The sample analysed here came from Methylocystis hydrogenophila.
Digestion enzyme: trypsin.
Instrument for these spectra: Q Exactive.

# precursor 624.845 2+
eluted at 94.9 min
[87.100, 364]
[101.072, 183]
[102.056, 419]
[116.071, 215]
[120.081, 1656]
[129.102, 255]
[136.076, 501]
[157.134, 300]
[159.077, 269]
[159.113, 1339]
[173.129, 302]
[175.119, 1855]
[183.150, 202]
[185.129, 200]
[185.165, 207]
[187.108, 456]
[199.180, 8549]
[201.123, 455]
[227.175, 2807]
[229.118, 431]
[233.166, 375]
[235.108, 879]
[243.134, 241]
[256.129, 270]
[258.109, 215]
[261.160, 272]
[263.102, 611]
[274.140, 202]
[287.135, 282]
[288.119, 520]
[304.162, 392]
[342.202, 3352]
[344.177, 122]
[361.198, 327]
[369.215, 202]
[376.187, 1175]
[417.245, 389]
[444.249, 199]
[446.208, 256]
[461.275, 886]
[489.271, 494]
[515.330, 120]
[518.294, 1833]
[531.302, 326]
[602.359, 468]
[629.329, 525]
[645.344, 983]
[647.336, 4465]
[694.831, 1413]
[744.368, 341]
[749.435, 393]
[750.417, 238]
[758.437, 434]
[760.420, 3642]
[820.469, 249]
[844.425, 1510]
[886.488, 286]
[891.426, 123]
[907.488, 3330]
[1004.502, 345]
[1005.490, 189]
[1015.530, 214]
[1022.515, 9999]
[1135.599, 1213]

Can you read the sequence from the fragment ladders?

A neutral mass of 1247.675 Da follows from the precursor at m/z 624.845 with charge 2+.

The y series goes from the C-terminus, and its starting value is water plus a proton (19.018):
y1 175.119: +156.101 = R
y2 304.162: +129.043 = E
y3 417.245: +113.083 = L/I
y4 518.294: +101.049 = T
y5 647.336: +129.042 = E
y6 760.420: +113.084 = L/I
y7 907.488: +147.068 = F
y8 1022.515: +115.027 = D
y9 1135.599: +113.084 = L/I
MH+ exceeds the last y ion by 113.08, corresponding to L/I

Reading the b ions from the N-terminus, with a proton (1.007) as the start:
b2 227.175: +226.168 = perhaps L/I + L/I
b3 342.202: +115.027 = D
b4 489.271: +147.069 = F
b5 602.359: +113.088 = L/I

Record: peptide LLDFIETIER, matched; mass 1247.676 Da, calculated. The steps do not tell L from I, so the letters chosen there are not shown by the ladders.

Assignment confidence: 99%
Explained peaks: 102.056 -> imm(E) | 120.081 -> imm(F) | 175.119 -> y1 | 199.180 -> a2 | 201.123 -> LD-CO internal | 227.175 -> b2 | 229.118 -> LD internal | 233.166 -> FI-CO internal | 235.108 -> DF-CO internal | 243.134 -> IE internal | 261.160 -> FI internal | 263.102 -> DF internal | 287.135 -> y2-NH3 | 304.162 -> y2 | 342.202 -> b3 | 376.187 -> LDF internal | 417.245 -> y3 | 461.275 -> a4 | 489.271 -> b4 | 518.294 -> y4 | 602.359 -> b5 | 629.329 -> y5-H2O | 647.336 -> y5 | 760.420 -> y6 | 907.488 -> y7 | 1004.502 -> y8-H2O | 1005.490 -> y8-NH3 | 1022.515 -> y8 | 1135.599 -> y9